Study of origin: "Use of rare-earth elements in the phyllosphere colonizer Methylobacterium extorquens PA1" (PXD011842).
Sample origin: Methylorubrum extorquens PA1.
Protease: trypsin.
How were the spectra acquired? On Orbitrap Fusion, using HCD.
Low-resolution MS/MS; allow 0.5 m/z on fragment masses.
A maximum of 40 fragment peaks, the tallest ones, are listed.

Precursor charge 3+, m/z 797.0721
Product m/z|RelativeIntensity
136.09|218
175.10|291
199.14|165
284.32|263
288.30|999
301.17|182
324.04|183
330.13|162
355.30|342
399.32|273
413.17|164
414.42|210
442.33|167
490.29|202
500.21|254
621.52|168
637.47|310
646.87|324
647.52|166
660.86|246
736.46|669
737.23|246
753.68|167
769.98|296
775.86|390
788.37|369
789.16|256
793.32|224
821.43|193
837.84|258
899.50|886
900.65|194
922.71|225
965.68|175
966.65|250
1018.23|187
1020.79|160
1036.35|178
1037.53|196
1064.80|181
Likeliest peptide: LIGAPANALTGPDEAVYDFADIR
Certainty: 99%
Lower-ranked matches: none found
Formula: C107H165N27O35
Calculated monoisotopic mass: 2388.1961 Da
Error: -0.7 ppm
Share of listed intensity explained: 49%
Measured neutral mass: 2388.194 Da
Residues whose order the peaks leave open: L1-G3, P5-N7, A8-L9, P12-E14, A15-V16, F19-D21
Assigned peaks:
y1	175.10
y2	288.30
y5	621.52
y6	736.46
y7	899.50
y19^2	1018.23
b3	284.32
b4	355.30
b7	637.47
b9	821.43
b10	922.71
b11^2	490.29
b14^2	660.86
Imm-Y	136.09
y7 isotope	900.65